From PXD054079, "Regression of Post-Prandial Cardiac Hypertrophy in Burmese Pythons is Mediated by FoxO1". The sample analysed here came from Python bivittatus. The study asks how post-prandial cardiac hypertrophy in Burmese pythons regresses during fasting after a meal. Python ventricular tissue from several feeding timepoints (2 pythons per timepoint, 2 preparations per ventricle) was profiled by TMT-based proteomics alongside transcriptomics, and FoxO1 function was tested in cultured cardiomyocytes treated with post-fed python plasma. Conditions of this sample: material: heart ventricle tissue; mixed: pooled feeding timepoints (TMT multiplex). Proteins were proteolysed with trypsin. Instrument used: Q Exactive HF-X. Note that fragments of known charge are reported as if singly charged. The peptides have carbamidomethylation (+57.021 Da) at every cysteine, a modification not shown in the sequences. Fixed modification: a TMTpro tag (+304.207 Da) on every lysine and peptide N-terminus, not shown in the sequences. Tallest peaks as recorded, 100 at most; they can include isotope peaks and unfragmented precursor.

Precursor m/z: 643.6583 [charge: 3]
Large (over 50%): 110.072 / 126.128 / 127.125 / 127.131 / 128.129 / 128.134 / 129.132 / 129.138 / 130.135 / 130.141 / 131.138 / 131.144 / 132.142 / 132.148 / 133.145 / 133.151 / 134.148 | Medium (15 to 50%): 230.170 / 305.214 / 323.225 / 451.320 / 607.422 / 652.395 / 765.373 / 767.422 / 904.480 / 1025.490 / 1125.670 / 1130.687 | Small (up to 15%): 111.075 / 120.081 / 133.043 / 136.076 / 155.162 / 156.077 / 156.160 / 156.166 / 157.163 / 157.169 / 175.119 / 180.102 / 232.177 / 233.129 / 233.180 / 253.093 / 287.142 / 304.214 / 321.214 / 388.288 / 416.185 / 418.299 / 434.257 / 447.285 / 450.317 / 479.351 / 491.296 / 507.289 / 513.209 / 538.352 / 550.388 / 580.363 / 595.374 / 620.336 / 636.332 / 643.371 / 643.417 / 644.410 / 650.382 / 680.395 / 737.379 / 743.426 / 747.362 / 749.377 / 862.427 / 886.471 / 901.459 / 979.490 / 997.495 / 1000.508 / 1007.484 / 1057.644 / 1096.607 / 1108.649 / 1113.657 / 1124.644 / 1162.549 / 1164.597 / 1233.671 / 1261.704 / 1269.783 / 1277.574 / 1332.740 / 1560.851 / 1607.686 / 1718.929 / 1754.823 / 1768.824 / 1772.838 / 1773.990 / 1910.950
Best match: W(+15.99)EEPYHDGGSK
Assignment confidence: fair, 75%
Identified fragments:
110.072 → imm(H)
111.075 → imm(H) iso1
126.128 → reporter
127.125 → reporter
127.131 → reporter
128.129 → reporter
128.134 → reporter
129.132 → reporter
129.138 → reporter
130.135 → reporter
130.141 → reporter
131.138 → reporter
131.144 → reporter
132.142 → reporter
132.148 → reporter
133.145 → reporter
133.151 → reporter
134.148 → reporter
136.076 → imm(Y)
253.093 → HD internal
305.214 → whole tag
451.320 → y1
507.289 → b1
513.209 → PYHD internal
538.352 → y2
595.374 → y3
636.332 → b2
652.395 → y4
737.379 → a3
747.362 → b3-H2O
765.373 → b3
767.422 → y5
862.427 → b4
886.471 → y6-H2O
904.480 → y6
997.495 → a5
1007.484 → b5-H2O
1025.490 → b5
1162.549 → b6
1164.597 → y8
1277.574 → b7